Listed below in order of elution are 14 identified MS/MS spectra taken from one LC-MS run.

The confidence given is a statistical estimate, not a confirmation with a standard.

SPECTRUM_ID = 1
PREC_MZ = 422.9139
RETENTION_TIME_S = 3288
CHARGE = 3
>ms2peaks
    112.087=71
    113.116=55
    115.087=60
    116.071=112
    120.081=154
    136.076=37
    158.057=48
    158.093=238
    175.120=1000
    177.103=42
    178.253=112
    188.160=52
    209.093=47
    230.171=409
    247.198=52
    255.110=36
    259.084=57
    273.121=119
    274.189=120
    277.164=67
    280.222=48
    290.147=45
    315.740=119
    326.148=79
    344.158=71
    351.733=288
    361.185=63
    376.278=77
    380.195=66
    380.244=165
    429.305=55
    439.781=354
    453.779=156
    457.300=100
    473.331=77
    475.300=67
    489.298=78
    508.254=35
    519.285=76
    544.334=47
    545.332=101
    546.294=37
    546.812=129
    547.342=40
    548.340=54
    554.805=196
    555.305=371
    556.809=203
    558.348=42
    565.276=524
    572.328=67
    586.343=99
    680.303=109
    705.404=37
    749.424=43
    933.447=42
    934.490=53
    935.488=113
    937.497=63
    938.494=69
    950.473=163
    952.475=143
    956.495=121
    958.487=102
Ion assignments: y1 +R at 175.12; y2 +D at 290.15; y3 +A at 361.19; y4 +F at 508.25; y5 +G at 565.28; y6 +D at 680.30; b2++ +(+229.16)-K(+229.16)D at 351.73; b3++ +G at 380.24; b4++ +F at 453.78; b5++ +A at 489.30; b6++ +D at 546.81; y1-NH3 at 158.09; y2-NH3 at 273.12; y3-NH3 at 344.16; immonium R-NH3 at 112.09; immonium F at 120.08; cleaved tag at 230.17
Proposed sequence: (+229.16)-K(+229.16)DGFADR - 0.99
PTMs: a TMT 6/10/11-plex tag on the N-terminus and a TMT 6/10/11-plex tag on K1; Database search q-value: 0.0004; Source protein: Carbamoyl-phosphate synthase, large subunit (Dhaf_0352, B8G1P6); Taxon: Desulfitobacterium hafniense

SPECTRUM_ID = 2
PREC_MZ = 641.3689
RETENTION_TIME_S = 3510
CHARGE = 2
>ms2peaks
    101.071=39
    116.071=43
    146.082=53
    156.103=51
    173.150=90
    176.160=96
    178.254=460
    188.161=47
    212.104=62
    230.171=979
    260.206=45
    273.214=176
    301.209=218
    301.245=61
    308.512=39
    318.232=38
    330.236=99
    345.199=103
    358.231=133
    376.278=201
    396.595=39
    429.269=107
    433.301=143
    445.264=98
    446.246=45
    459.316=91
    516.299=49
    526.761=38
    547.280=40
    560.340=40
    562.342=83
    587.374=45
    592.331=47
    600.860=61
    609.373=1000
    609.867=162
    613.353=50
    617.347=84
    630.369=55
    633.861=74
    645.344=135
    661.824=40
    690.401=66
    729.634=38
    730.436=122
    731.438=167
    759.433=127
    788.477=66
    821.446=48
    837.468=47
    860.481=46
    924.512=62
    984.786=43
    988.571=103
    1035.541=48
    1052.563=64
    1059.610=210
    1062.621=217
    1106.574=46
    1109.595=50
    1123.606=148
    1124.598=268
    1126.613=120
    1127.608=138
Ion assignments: y1 +K(+229.16) at 376.28; y2 +G at 433.30; y3 +E at 562.34; y4 +Q at 690.40; y5 +F at 837.47; y6 +S at 924.51; b1 +(+229.16)-Q at 358.23; b2 +S at 445.26; b3 +F at 592.33; a1 at 330.24; immonium Q at 101.07; cleaved tag at 230.17
Proposed sequence: (+229.16)-QSFQEGK(+229.16) - 0.90
PTMs: a TMT 6/10/11-plex tag on the N-terminus and a TMT 6/10/11-plex tag on K7; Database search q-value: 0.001; Source protein: Peptidase U32 (Dhaf_0229, B8G0M8); Taxon: Desulfitobacterium hafniense

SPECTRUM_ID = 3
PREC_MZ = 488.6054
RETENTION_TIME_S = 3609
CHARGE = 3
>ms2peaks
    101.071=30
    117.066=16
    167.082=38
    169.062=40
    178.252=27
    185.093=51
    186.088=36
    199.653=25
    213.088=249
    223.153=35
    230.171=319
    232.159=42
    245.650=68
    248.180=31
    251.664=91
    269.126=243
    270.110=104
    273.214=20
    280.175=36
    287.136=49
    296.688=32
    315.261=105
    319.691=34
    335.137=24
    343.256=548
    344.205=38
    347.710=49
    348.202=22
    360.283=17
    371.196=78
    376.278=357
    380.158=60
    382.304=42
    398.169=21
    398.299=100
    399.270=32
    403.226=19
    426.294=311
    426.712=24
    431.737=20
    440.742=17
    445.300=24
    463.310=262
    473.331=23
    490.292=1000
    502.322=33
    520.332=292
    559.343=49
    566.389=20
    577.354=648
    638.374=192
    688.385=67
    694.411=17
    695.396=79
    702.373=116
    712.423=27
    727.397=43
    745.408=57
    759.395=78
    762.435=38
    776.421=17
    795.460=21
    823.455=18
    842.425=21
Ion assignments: y1 +K(+229.16) at 376.28; y2 +S at 463.31; y2++ at 232.16; y3 +G at 520.33; y4 +G at 577.35; y6 +GQ at 762.44; b1 +(+229.16)-L at 343.26; b2 +M(+15.99) at 490.29; b4 +PD at 702.37; b5 +G at 759.40; y2-H2O at 445.30; y2-H2O++ at 223.15; y3-H2O at 502.32; y3-H2O++ at 251.66; y4-H2O at 559.34; y4-H2O++ at 280.18; y5-NH3 at 688.39; y5-H2O++ at 344.21; y6-NH3 at 745.41; b2-CH4SO at 426.29; b4-CH4SO at 638.37; b5-CH4SO at 695.40; b6-CH4SO at 823.46; a1 at 315.26; int. PD-CO at 185.09; int. GQ at 186.09; int. PD at 213.09; int. PDG at 270.11; int. PDGQ at 398.17; immonium Q at 101.07; cleaved tag at 230.17
Proposed sequence: (+229.16)-LM(+15.99)PDGQGGSK(+229.16) - 0.99
PTMs: a TMT 6/10/11-plex tag on the N-terminus, oxidation on M2 and a TMT 6/10/11-plex tag on K10; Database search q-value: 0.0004; Source protein: Ribonucleoside-diphosphate reductase (Dhaf_0267, B8G0R6); Taxon: Desulfitobacterium hafniense

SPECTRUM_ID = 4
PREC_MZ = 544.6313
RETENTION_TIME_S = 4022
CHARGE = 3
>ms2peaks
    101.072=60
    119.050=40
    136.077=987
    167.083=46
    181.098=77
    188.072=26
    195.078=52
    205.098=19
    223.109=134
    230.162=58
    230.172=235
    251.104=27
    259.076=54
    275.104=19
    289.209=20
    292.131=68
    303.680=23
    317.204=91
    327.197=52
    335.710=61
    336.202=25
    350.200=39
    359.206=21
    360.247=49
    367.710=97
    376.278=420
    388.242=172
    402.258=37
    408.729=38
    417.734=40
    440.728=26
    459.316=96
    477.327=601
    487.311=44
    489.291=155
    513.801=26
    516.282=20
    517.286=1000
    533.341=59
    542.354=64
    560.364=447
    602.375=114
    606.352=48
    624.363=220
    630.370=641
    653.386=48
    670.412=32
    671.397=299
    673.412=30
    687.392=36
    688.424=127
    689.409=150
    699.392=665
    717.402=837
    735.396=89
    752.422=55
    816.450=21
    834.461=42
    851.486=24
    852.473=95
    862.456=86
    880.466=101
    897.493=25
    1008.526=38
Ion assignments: y1 +K(+229.16) at 376.28; y2 +T at 477.33; y3 +M(+15.99) at 624.36; y4 +Q at 752.42; b1 +(+229.16)-S at 317.20; b2 +A at 388.24; b3 +E at 517.29; b4 +L at 630.37; b5 +S at 717.40; b6 +Y at 880.47; b7 +Q at 1008.53; y2-H2O at 459.32; y2-H2O++ at 230.16; y3-CH4SO at 560.36; y3-H2O at 606.35; y3-H2O++ at 303.68; y4-CH4SO at 688.42; y4-NH3 at 735.40; y4-H2O++ at 367.71; y5-CH4SO at 851.49; b5-H2O at 699.39; b6-H2O at 862.46; a1 at 289.21; a2 at 360.25; a3 at 489.29; a4 at 602.38; a5 at 689.41; a6 at 852.47; precursor++ at 816.45; int. SY-CO at 223.11; int. SY at 251.10; int. YQ at 292.13; immonium Q at 101.07; immonium Y at 136.08; cleaved tag at 230.17
Proposed sequence: (+229.16)-SAELSYQM(+15.99)TK(+229.16) - 0.99
PTMs: a TMT 6/10/11-plex tag on the N-terminus, oxidation on M8 and a TMT 6/10/11-plex tag on K10; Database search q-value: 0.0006; Source protein: Efflux transporter, RND family, MFP subunit (Dhaf_4521, B8FWM4); Taxon: Desulfitobacterium hafniense

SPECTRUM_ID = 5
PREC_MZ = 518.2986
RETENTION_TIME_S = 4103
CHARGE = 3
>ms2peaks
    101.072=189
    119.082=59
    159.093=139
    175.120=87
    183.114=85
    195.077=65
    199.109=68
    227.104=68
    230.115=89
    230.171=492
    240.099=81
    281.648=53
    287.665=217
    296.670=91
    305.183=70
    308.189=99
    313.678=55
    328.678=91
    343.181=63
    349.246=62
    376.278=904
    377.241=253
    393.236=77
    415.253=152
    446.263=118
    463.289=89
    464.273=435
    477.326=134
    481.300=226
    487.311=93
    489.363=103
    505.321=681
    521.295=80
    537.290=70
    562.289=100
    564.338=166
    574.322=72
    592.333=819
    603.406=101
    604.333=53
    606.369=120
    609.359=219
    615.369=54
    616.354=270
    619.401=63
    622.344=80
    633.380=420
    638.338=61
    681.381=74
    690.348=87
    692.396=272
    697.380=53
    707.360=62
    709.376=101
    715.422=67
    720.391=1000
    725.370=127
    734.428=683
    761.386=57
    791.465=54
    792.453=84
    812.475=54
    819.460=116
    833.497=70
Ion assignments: y1 +K(+229.16) at 376.28; y2 +E at 505.32; y3 +Q at 633.38; y4 +T at 734.43; y5 +V at 833.50; b1 +(+229.16)-F at 377.24; b2 +S at 464.27; b3 +Q at 592.33; b4 +Q at 720.39; b5 +V at 819.46; y2-H2O at 487.31; y3-H2O at 615.37; y3-NH3 at 616.35; y3-H2O++ at 308.19; b2-H2O at 446.26; b3-H2O at 574.32; a1 at 349.25; a3 at 564.34; a4 at 692.40; a5 at 791.47; int. TQ at 230.12; immonium Q at 101.07; cleaved tag at 230.17
Proposed sequence: (+229.16)-FSQQVTQEK(+229.16) - 0.99
PTMs: a TMT 6/10/11-plex tag on the N-terminus and a TMT 6/10/11-plex tag on K9; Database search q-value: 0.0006; Source protein: Multifunctional fusion protein (secD, B8FQU8); Taxon: Desulfitobacterium hafniense

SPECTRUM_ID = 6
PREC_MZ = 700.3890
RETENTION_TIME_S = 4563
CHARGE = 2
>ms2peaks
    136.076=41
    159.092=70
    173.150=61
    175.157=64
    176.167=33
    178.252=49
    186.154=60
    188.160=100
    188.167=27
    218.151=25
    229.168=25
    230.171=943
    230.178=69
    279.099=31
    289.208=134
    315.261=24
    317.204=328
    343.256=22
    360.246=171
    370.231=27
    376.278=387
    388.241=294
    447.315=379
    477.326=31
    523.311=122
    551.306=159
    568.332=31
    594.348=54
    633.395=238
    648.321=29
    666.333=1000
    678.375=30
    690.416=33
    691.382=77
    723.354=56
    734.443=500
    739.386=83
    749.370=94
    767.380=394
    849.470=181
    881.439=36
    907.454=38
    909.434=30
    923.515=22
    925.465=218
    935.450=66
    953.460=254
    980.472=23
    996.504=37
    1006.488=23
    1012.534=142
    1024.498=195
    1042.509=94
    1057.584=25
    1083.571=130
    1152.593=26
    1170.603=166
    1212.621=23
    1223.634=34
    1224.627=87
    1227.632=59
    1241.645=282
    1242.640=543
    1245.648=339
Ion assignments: y1 +K(+229.16) at 376.28; y2 +A at 447.32; y3 +W at 633.40; y4 +T at 734.44; y5 +D at 849.47; y6 +Y at 1012.53; y7 +A at 1083.57; b1 +(+229.16)-S at 317.20; b2 +A at 388.24; b3 +Y at 551.31; b4 +D at 666.33; b5 +T at 767.38; b6 +W at 953.46; b7 +A at 1024.50; b2-H2O at 370.23; b4-H2O at 648.32; b5-H2O at 749.37; b6-H2O at 935.45; b7-H2O at 1006.49; a1 at 289.21; a2 at 360.25; a3 at 523.31; a5 at 739.39; a6 at 925.47; a7 at 996.50; precursor-H2O++ at 691.38; int. YD at 279.10; immonium Y at 136.08; immonium W at 159.09; cleaved tag at 230.17
Proposed sequence: (+229.16)-SAYDTWAK(+229.16) - 0.99
PTMs: a TMT 6/10/11-plex tag on the N-terminus and a TMT 6/10/11-plex tag on K8; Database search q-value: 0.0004; Source protein: Glycine betaine methyltransferase (mtgB, Q24SP7); Taxon: Desulfitobacterium hafniense

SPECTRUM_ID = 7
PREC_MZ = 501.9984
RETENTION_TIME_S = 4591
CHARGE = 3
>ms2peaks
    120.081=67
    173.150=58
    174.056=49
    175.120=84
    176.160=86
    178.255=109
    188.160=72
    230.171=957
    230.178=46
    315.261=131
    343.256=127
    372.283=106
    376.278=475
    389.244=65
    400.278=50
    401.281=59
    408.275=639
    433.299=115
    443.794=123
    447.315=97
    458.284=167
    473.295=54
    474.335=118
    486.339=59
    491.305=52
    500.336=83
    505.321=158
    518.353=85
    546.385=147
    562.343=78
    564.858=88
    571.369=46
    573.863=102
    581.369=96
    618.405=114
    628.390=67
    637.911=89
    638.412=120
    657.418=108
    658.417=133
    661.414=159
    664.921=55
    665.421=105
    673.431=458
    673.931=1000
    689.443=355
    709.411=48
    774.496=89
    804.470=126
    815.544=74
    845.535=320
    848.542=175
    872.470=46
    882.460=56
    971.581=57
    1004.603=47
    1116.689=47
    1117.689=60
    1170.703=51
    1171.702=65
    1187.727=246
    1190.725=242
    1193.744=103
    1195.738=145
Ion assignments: y1 +K(+229.16) at 376.28; y2 +E at 505.32; y3 +L at 618.41; y4 +A at 689.44; y5 +D at 804.47; y6++ +K(+229.16) at 581.37; b1 +(+229.16)-L at 343.26; b3 +K(+229.16)D at 815.54; b3++ at 408.28; b4++ +A at 443.79; b5++ +L at 500.34; b6++ +E at 564.86; a1 at 315.26; int. K(+229.16)DAL at 657.42; cleaved tag at 230.17
Proposed sequence: (+229.16)-LK(+229.16)DALEK(+229.16) - 0.90; (+229.16)-IK(+229.16)DALEK(+229.16) - 0.05
Leucine and isoleucine cannot be told apart here.
PTMs: a TMT 6/10/11-plex tag on the N-terminus, a TMT 6/10/11-plex tag on K2 and a TMT 6/10/11-plex tag on K7; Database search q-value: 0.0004; Source protein: Elongation factor 4 (lepA, B8FUP2); Taxon: Desulfitobacterium hafniense

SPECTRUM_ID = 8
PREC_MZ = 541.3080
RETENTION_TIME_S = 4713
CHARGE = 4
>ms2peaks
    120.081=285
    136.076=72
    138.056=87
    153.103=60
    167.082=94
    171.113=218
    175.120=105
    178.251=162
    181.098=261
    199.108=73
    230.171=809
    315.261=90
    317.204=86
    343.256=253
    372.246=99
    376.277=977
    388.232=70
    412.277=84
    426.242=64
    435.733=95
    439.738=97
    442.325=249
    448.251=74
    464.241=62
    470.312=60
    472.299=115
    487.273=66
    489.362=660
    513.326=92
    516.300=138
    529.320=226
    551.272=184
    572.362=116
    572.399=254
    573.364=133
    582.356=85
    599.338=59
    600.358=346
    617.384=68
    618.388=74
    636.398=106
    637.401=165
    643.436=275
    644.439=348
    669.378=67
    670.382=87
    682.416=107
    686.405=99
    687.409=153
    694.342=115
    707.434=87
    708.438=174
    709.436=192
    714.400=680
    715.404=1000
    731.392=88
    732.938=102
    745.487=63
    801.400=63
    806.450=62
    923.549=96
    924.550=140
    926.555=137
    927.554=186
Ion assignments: y1 +K(+229.16) at 376.28; y2 +I at 489.36; y5 +SDD at 806.45; y6++ +K(+229.16) at 582.36; y8++ +SI at 682.42; y9++ +T at 732.94; b1 +(+229.16)-S at 317.20; b2 +M(+15.99) at 464.24; b3 +S at 551.27; b3-CH4SO at 487.27; immonium F at 120.08; cleaved tag at 230.17
Proposed sequence: (+229.16)-SM(+15.99)SFTSIK(+229.16)SDDIK(+229.16) - 0.99
PTMs: a TMT 6/10/11-plex tag on the N-terminus, oxidation on M2, a TMT 6/10/11-plex tag on K8 and a TMT 6/10/11-plex tag on K13; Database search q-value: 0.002; Source protein: Putative cell wall binding repeat 2-containing protein (Dhaf_4483, B8FWI6); Taxon: Desulfitobacterium hafniense
Further peaks fit a co-eluting peptide: (+229.16)-IEGANPTAM(+15.99)LK(+229.16), 3+, precursor 540.32. Ions: b2 at 472.30; b3 at 529.32; b4 at 600.36; y3 at 636.40; y4 at 707.43; b5 at 714.40

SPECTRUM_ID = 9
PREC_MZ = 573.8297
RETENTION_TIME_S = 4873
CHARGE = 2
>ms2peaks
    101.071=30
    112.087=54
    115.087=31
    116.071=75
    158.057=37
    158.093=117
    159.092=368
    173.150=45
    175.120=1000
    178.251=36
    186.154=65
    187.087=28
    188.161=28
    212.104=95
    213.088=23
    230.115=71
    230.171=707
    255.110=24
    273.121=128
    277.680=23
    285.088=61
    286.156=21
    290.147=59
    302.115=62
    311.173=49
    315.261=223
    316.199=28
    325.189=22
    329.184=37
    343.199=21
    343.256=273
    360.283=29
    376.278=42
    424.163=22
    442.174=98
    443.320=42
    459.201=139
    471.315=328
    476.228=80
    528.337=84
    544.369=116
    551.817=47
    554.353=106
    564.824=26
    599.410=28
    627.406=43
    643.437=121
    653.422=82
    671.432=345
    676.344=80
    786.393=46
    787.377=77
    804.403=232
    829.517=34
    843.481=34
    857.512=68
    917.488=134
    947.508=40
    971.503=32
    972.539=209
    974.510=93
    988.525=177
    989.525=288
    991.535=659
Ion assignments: y1 +R at 175.12; y2 +D at 290.15; y3 +W at 476.23; y5 +TV at 676.34; y6 +Q at 804.40; b1 +(+229.16)-I at 343.26; b2 +Q at 471.32; b4 +TV at 671.43; b5 +W at 857.51; b6 +D at 972.54; y1-NH3 at 158.09; y2-NH3 at 273.12; y3-NH3 at 459.20; y6-H2O at 786.39; y6-NH3 at 787.38; b3-H2O at 554.35; b4-H2O at 653.42; a1 at 315.26; a2 at 443.32; a3 at 544.37; a4 at 643.44; a5 at 829.52; precursor-H2O++ at 564.82; int. QT-H2O at 212.10; int. QT at 230.12; int. VW at 286.16; int. WD at 302.12; int. QTV-H2O at 311.17; int. QTV at 329.18; immonium Q at 101.07; immonium R-NH3 at 112.09; immonium W at 159.09; cleaved tag at 230.17
Proposed sequence: (+229.16)-IQTVWDR - 0.95
PTMs: a TMT 6/10/11-plex tag on the N-terminus; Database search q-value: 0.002; Source protein: Carbon monoxide dehydrogenase (Dhaf_3792, B8FRP8); Taxon: Desulfitobacterium hafniense

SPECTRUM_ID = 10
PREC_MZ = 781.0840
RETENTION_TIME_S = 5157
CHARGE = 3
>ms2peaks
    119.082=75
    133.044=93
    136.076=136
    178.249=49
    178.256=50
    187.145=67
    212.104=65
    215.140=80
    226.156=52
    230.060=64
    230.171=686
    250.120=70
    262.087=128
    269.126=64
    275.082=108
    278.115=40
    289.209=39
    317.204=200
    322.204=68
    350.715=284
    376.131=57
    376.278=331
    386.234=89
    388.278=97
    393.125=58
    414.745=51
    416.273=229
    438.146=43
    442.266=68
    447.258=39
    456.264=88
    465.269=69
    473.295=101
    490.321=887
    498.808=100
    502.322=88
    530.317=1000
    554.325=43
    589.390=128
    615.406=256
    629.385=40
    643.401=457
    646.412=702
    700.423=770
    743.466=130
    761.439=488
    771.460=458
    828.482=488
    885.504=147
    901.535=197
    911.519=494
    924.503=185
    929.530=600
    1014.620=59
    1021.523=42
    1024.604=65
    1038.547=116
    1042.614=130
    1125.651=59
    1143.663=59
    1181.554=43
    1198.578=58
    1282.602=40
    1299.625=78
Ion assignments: y1 +K(+229.16) at 376.28; y2 +N at 490.32; y3 +V at 589.39; y4 +G at 646.41; y5 +D at 761.44; y6 +Y at 924.50; y7 +N at 1038.55; y8 +C(+57.02) at 1198.58; y9 +T at 1299.63; b1 +(+229.16)-S at 317.20; b2 +V at 416.27; b3 +N at 530.32; b4 +I at 643.40; b5 +G at 700.42; b6 +A at 771.46; b7 +G at 828.48; b8 +T at 929.53; b9 +I at 1042.61; b10 +T at 1143.66; y2-NH3 at 473.30; y4-NH3 at 629.39; y7-NH3 at 1021.52; y8-NH3 at 1181.55; y9-NH3 at 1282.60; b8-H2O at 911.52; b9-H2O at 1024.60; b10-H2O at 1125.65; a1 at 289.21; a2 at 388.28; a3 at 502.32; a4 at 615.41; a6 at 743.47; a8 at 901.54; a9 at 1014.62; int. TI-CO at 187.15; int. TI at 215.14; int. NY-CO at 250.12; int. TC(+57.02) at 262.09; int. C(+57.02)N at 275.08; int. NY at 278.12; int. TC(+57.02)N at 376.13; int. C(+57.02)NY at 438.15; immonium C(cam) at 133.04; immonium Y at 136.08; cleaved tag at 230.17
Proposed sequence: (+229.16)-SVNIGAGTITC(+57.02)NYDGVNK(+229.16) - 0.99
PTMs: a TMT 6/10/11-plex tag on the N-terminus, carbamidomethylation on C11 and a TMT 6/10/11-plex tag on K18; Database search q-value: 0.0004; Source protein: Bifunctional protein GlmU (glmU, B8FY55); Taxon: Desulfitobacterium hafniense

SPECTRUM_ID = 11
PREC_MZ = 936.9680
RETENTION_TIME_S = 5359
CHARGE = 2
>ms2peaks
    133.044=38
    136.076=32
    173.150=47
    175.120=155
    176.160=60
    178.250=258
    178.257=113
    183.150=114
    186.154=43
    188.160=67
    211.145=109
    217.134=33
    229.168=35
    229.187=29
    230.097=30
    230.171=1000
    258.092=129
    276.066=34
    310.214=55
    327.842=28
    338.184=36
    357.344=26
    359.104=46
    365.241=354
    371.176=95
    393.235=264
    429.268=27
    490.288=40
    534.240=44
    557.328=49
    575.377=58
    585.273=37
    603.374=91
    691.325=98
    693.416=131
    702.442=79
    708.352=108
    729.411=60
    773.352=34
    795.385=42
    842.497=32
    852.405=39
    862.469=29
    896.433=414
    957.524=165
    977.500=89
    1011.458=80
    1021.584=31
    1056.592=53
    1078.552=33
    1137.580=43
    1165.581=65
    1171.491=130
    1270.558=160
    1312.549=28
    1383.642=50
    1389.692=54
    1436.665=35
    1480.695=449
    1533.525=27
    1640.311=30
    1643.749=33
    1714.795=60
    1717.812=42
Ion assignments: y1 +R at 175.12; y2 +Y at 338.18; y5 +PC(+57.02)L at 708.35; y6 +S at 795.39; y7 +T at 896.43; y8 +D at 1011.46; y9 +C(+57.02) at 1171.49; y10 +V at 1270.56; y11 +I at 1383.64; y12 +P at 1480.70; b1 +(+229.16)-Y at 393.24; b2 +P at 490.29; b3 +I at 603.37; b4 +V at 702.44; b5 +C(+57.02) at 862.47; b6 +D at 977.50; b7 +T at 1078.55; b8 +S at 1165.58; y5-NH3 at 691.33; a1 at 365.24; a3 at 575.38; a8 at 1137.58; int. PI-CO at 183.15; int. PI at 211.15; int. PC(+57.02)-CO at 230.10; int. PC(+57.02) at 258.09; int. C(+57.02)D at 276.07; int. PIV at 310.21; int. PC(+57.02)L at 371.18; int. PC(+57.02)LY at 534.24; int. PIVC(+57.02)D at 585.27; immonium C(cam) at 133.04; immonium Y at 136.08; cleaved tag at 230.17
Proposed sequence: (+229.16)-YPIVC(+57.02)DTSPC(+57.02)LYR - 0.99
PTMs: a TMT 6/10/11-plex tag on the N-terminus, carbamidomethylation on C5 and carbamidomethylation on C10; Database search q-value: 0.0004; Source protein: D-lactate dehydrogenase (cytochrome) (Dhaf_3228, B8G1J4); Taxon: Desulfitobacterium hafniense

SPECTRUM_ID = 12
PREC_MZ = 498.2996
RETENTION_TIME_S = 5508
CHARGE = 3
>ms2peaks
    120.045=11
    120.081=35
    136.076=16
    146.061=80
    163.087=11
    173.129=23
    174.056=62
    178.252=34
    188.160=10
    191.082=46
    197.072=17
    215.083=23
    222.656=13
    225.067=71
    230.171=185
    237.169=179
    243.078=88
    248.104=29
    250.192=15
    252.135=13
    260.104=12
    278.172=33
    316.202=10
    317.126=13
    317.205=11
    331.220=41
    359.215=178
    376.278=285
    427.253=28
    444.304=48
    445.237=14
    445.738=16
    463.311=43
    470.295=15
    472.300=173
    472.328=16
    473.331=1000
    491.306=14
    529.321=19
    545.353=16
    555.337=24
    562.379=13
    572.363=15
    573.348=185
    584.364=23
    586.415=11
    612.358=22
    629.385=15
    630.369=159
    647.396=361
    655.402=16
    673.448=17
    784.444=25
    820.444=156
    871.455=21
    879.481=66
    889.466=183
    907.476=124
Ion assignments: y1 +K(+229.16) at 376.28; y2 +S at 463.31; y3 +V at 562.38; b1 +(+229.16)-S at 317.21; b4 +PGL at 584.36; b5 +A at 655.40; b6 +E at 784.44; y3-NH3 at 545.35; immonium F at 120.08; cleaved tag at 230.17
Proposed sequence: (+229.16)-SPGLAEFVSK(+229.16) - 0.90
PTMs: a TMT 6/10/11-plex tag on the N-terminus and a TMT 6/10/11-plex tag on K10; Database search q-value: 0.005; Source protein: Transcriptional regulator, MerR family (Dhaf_2824, B8FXC9); Taxon: Desulfitobacterium hafniense

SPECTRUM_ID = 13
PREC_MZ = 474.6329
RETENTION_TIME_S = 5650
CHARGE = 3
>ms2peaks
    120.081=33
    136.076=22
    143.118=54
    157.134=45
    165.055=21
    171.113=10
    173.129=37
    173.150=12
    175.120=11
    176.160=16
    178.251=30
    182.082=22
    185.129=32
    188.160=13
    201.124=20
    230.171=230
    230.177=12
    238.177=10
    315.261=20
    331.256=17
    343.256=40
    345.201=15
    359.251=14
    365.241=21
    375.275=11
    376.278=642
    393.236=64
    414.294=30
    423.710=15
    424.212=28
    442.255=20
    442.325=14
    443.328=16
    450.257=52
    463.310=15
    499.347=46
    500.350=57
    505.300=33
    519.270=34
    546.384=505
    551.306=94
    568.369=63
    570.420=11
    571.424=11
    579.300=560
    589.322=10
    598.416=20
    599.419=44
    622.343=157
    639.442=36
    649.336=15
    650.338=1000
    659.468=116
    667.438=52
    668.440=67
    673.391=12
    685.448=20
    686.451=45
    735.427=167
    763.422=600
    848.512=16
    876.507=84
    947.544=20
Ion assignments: y1 +K(+229.16) at 376.28; y2++ +V at 238.18; y3 +A at 546.38; y4 +L at 659.47; b1 +(+229.16)-Y at 393.24; b2 +G at 450.26; b3 +E at 579.30; b4 +A at 650.34; b5 +L at 763.42; b6 +L at 876.51; b7 +A at 947.54; y1-NH3 at 359.25; a1 at 365.24; a3 at 551.31; a4 at 622.34; a5 at 735.43; a6 at 848.51; int. AV-CO at 143.12; int. AL-CO at 157.13; int. AV at 171.11; int. AL at 185.13; immonium Y at 136.08; cleaved tag at 230.17
Proposed sequence: (+229.16)-YGEALLAVK(+229.16) - 0.99
PTMs: a TMT 6/10/11-plex tag on the N-terminus and a TMT 6/10/11-plex tag on K9; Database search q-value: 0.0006; Source protein: Amino acid carrier protein (Dhaf_4884, B8G0E2); Taxon: Desulfitobacterium hafniense

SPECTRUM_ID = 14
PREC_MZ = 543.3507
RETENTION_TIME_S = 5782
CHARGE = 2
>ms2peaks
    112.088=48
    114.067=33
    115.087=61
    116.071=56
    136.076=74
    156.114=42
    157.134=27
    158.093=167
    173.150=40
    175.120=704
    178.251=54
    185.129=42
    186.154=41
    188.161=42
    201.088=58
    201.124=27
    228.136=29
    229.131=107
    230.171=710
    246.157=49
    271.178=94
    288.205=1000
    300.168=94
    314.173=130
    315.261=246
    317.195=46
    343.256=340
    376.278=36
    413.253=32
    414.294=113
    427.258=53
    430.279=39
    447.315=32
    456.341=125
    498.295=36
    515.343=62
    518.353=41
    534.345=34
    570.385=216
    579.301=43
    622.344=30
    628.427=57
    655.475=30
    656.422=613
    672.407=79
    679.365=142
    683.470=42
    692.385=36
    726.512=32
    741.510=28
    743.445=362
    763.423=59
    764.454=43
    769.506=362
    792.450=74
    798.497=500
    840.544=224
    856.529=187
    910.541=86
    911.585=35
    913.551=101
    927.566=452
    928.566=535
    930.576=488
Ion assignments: y1 +R at 175.12; y2 +A at 246.16; y3 +A at 317.20; y4 +L at 430.28; y6 +EL at 672.41; y7 +A at 743.45; b1 +(+229.16)-I at 343.26; b2 +A at 414.29; b4 +EL at 656.42; b5 +L at 769.51; b6 +A at 840.54; b7 +A at 911.59; y1-NH3 at 158.09; y2-NH3 at 229.13; y3-NH3 at 300.17; y4-NH3 at 413.25; a1 at 315.26; a3 at 515.34; a4 at 628.43; a5 at 741.51; precursor-H2O++ at 534.35; int. AEL at 314.17; int. AELL at 427.26; immonium R-NH3 at 112.09; cleaved tag at 230.17
Proposed sequence: (+229.16)-IAELLAAR - 0.98
PTMs: a TMT 6/10/11-plex tag on the N-terminus; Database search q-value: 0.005; Source protein: Type I-B CRISPR-associated protein Cas8b/Csh1 (Dhaf_3939, B8FSG5); Taxon: Desulfitobacterium hafniense

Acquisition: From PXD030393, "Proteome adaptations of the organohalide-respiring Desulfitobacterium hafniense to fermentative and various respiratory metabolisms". The sample was sourced from Desulfitobacterium hafniense DCB-2. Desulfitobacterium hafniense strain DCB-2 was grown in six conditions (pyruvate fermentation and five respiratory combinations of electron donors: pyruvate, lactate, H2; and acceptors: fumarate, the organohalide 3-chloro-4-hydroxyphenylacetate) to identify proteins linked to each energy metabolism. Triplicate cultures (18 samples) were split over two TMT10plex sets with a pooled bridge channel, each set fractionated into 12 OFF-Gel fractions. Sample conditions: strain: DCB-2; material: cells; extract: OFF-Gel peptide fraction; fraction: 06. Cleaved with trypsin. Recorded with HCD fragmentation (instrument: Orbitrap Fusion Lumos).